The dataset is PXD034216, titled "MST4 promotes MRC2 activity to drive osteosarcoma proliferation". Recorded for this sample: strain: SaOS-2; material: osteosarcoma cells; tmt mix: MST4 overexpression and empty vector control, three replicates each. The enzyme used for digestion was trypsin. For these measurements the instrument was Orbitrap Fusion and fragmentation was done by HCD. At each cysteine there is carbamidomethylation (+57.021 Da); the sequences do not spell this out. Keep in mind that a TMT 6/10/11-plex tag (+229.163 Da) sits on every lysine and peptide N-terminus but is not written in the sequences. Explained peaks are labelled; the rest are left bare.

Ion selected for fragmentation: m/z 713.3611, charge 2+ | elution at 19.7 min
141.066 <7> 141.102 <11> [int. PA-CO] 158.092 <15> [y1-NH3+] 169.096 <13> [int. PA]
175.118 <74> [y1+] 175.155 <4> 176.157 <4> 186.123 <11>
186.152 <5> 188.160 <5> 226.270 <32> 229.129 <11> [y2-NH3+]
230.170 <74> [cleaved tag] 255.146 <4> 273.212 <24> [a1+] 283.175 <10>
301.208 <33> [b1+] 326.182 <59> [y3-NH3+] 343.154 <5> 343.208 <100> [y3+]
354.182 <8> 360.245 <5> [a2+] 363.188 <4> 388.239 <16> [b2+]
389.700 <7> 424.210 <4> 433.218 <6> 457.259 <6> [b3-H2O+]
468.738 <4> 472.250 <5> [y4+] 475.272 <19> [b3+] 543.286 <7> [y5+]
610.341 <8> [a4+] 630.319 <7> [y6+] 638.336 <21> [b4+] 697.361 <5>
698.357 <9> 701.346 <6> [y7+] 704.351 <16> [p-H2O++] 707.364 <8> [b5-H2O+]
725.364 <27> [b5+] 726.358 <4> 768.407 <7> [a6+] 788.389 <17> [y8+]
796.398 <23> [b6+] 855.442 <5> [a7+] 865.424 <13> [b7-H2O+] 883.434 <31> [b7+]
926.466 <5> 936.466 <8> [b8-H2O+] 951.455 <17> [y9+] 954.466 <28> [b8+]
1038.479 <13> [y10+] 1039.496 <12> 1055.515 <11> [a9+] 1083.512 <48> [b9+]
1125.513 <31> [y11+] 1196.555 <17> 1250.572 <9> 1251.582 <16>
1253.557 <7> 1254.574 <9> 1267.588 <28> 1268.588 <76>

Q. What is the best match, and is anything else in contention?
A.
* ASSYSASAEPAR [almost certain]

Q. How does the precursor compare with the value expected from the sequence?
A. Computed m/z 713.3622, giving -1.6 ppm error.

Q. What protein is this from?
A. Enoyl-[acyl-carrier-protein] reductase, mitochondrial (MECR, Q9BV79), residues 31 to 42.